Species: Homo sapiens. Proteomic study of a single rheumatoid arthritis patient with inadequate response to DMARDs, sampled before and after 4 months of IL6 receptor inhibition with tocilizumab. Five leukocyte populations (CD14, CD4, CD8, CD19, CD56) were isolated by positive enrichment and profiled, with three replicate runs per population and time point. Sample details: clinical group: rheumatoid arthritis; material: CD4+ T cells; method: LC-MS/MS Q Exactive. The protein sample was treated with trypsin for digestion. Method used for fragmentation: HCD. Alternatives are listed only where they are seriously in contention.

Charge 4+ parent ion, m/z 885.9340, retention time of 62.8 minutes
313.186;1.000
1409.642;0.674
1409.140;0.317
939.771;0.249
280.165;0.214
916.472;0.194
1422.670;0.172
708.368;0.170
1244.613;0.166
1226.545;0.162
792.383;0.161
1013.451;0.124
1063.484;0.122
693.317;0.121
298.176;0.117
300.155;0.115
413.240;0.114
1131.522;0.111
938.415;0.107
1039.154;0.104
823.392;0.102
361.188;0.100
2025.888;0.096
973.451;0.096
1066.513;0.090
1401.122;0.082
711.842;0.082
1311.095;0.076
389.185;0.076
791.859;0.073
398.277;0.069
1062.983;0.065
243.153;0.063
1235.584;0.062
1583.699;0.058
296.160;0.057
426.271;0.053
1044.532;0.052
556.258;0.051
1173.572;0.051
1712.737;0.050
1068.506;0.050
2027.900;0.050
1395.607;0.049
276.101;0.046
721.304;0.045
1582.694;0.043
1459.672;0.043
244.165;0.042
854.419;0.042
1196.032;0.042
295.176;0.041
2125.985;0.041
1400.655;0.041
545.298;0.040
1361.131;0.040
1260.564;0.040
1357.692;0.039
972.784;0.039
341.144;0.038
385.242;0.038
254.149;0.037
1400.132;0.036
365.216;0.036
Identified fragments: {"int. PTV-H2O": 280.165, "b3-H2O": 295.176, "b3-NH3": 296.160, "int. PTV": 298.176, "int. GLE": 300.155, "b3": 313.186, "y3": 361.188, "a4": 398.277, "b4": 426.271, "y5": 545.298, "int. PVTEE": 556.258, "int. PVTEEH": 693.317, "y6": 708.368, "y12++": 711.842, "y13++": 791.859, "y7": 823.392, "y8": 938.415, "y25+++": 939.771, "y26+++": 972.784, "y18++": 1013.451, "y19++": 1062.983, "y19++ isotope": 1063.484, "y9": 1066.513, "y20++": 1131.522, "y21++": 1196.032, "y10": 1226.545, "y22++": 1260.564, "y23++": 1311.095, "y25-H2O++": 1400.132, "y25-NH3++": 1400.655, "y25++": 1409.140, "y25++ isotope": 1409.642, "y12": 1422.670, "y13": 1582.694, "y13 isotope": 1583.699, "y18": 2025.888}
Candidate sequences:
1) IQALPTVPVTEEHVGSGLEC(cam)PVC(cam)KDDYALGER selected as M+1 - 90%
Elemental formula: C152H243N41O52S2; Monoisotopic mass: 3538.7072 Da; Intensity explained: 73%; Residues whose order the peaks leave open: I1-A3, P5-T6, P8-V9, G15-E19, P21-V22, A28-L29, G30-R32